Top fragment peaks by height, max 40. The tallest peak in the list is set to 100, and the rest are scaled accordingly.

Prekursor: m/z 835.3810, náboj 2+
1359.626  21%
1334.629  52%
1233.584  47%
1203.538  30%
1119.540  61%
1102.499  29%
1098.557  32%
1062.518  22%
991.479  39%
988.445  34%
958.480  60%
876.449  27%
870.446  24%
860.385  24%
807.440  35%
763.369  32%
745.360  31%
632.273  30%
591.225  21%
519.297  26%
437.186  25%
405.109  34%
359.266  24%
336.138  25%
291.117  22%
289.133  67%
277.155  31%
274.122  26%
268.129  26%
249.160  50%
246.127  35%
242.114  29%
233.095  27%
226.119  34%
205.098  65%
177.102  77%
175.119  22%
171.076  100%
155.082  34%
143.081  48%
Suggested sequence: GFMTNGADIDEC(+57.02)KVI, 99%
Modified residues: carbamidomethylation on C12 | Molecular formula: C70H112N18O25S2 | Precursor mass error: -0.8 ppm | Share of listed intensity explained: 48% | Cleavages seen: 10 of 14 | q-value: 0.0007 | Protein's organism: Homo sapiens | Observed mass: 1668.747 Da | Peptide ends: one end was not made by the enzyme
Peak labels: y3 = 359.266 | y4 = 519.297 | y6 = 763.369 | y7 = 876.449 | y8 = 991.479 | y9 = 1062.518 | y10 = 1119.540 | y11 = 1233.584 | y12 = 1334.629 | b2 = 205.098 | b3 = 336.138 | b4 = 437.186 | y6-18 = 745.360 | b6-17 = 591.225 | a2 = 177.102 | internal MT = 233.095 | internal C(+57.02)K = 289.133 | internal DEC(+57.02) = 405.109

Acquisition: Taxon: Homo sapiens. Peptides were generated by digestion with trypsin. Which instrument and fragmentation? Orbitrap Fusion Lumos and HCD.